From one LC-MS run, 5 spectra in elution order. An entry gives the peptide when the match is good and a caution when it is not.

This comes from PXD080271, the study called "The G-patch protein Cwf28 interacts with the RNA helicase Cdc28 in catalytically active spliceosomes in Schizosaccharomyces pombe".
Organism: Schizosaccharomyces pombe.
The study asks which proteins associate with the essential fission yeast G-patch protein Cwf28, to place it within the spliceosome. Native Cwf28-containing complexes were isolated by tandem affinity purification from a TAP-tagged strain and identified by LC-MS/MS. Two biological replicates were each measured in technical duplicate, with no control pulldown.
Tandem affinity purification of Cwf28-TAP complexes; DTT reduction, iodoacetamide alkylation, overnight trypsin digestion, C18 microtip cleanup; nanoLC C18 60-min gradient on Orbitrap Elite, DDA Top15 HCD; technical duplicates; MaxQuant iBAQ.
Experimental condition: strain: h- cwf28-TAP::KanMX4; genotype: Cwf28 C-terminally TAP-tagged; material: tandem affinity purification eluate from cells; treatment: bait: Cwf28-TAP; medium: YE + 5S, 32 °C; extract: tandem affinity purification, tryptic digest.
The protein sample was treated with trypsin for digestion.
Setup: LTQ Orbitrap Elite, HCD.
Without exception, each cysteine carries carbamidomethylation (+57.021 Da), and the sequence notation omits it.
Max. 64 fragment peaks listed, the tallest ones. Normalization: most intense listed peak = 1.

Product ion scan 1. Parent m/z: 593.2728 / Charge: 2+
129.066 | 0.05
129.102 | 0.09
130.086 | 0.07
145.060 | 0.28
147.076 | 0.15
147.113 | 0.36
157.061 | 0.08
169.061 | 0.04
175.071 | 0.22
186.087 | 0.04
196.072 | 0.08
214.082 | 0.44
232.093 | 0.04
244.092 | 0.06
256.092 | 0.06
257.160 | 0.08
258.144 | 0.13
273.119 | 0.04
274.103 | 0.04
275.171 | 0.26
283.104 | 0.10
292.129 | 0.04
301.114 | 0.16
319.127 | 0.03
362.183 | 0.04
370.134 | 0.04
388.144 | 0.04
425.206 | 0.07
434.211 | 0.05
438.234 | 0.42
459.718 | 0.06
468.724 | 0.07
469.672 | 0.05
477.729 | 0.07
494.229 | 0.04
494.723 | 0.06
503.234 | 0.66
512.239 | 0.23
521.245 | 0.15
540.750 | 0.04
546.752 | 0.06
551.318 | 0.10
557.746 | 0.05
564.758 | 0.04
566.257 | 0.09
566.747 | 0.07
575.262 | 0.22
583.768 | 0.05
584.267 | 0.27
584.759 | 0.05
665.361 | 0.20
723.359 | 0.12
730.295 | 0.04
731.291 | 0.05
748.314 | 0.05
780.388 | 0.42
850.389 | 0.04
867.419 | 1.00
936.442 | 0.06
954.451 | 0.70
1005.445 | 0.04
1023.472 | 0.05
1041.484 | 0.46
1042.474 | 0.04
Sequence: none found
Measured neutral mass: 1184.531 Da

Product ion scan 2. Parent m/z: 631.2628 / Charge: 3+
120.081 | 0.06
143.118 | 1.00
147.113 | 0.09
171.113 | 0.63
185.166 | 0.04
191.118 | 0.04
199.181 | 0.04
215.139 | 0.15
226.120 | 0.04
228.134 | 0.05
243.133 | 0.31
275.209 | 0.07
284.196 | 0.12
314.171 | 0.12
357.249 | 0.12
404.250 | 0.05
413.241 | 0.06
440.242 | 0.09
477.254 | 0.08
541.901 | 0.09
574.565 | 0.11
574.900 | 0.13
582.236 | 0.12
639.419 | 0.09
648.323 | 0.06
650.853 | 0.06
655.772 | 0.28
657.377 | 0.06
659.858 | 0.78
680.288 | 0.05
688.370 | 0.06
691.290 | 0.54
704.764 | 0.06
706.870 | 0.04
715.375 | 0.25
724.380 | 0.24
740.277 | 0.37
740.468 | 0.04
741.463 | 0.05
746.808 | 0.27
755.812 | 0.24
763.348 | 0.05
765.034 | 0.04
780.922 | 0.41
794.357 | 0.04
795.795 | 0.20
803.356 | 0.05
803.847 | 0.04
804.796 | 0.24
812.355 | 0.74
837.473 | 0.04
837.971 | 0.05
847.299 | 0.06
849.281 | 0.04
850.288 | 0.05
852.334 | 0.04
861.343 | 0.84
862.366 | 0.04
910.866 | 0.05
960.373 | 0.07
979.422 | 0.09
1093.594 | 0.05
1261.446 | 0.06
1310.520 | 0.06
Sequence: not identified
Measured neutral mass: 1890.767 Da

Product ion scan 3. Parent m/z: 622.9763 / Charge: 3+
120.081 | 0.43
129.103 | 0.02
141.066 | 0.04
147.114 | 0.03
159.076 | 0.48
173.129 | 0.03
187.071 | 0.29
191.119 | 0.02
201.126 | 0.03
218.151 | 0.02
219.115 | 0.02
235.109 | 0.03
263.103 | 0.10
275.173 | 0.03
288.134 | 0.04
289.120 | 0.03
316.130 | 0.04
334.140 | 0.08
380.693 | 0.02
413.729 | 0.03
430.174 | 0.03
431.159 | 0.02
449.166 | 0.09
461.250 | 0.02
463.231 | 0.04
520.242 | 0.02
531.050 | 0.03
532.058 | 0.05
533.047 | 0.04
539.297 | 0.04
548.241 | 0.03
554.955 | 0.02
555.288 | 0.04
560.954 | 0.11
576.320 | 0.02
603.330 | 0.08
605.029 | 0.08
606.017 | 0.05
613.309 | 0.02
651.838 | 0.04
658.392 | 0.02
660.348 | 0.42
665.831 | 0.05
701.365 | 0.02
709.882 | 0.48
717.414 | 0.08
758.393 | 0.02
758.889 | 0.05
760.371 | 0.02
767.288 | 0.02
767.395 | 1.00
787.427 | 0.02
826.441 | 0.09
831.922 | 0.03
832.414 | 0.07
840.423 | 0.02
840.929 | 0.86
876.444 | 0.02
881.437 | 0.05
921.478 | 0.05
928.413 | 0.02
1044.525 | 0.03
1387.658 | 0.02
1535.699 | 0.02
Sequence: unknown
Measured neutral mass: 1865.907 Da

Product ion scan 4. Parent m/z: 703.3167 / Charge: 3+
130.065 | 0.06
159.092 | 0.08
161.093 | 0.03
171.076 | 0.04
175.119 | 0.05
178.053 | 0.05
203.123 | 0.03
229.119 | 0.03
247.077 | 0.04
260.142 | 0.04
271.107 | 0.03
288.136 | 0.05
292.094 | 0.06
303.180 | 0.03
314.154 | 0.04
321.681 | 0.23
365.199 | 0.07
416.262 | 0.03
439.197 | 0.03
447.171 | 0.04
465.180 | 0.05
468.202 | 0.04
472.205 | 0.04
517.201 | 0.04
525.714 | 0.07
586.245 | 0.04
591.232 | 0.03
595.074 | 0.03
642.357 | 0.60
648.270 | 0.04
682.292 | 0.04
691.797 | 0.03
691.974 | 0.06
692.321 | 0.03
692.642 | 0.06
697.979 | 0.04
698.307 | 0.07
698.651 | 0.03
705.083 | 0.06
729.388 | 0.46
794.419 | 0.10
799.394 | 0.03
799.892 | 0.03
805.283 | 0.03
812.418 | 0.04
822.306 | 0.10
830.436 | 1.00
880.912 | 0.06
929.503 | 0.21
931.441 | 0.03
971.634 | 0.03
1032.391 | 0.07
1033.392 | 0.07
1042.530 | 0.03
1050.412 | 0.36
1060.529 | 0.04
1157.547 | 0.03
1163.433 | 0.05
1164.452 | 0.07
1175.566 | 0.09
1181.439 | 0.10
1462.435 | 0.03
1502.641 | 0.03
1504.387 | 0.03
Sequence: not identified
Measured neutral mass: 2106.928 Da

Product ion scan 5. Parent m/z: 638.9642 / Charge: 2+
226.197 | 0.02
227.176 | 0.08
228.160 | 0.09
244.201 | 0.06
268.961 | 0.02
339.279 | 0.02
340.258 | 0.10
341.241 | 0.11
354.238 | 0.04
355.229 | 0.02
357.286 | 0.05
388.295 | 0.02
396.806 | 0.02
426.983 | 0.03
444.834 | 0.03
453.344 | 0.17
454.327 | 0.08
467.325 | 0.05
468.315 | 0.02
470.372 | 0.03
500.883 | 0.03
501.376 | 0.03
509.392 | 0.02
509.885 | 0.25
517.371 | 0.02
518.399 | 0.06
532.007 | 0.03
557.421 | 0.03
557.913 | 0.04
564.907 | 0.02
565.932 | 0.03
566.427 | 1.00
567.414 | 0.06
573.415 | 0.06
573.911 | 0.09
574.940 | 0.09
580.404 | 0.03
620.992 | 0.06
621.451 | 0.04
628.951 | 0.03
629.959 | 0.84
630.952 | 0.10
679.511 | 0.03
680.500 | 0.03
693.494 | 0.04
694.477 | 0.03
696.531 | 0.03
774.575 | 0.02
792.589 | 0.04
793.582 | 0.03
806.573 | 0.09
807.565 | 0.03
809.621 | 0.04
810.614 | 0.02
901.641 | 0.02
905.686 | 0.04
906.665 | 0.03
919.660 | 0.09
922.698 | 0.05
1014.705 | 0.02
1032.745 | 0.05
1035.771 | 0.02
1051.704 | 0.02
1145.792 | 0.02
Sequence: unassigned
Measured neutral mass: 1275.914 Da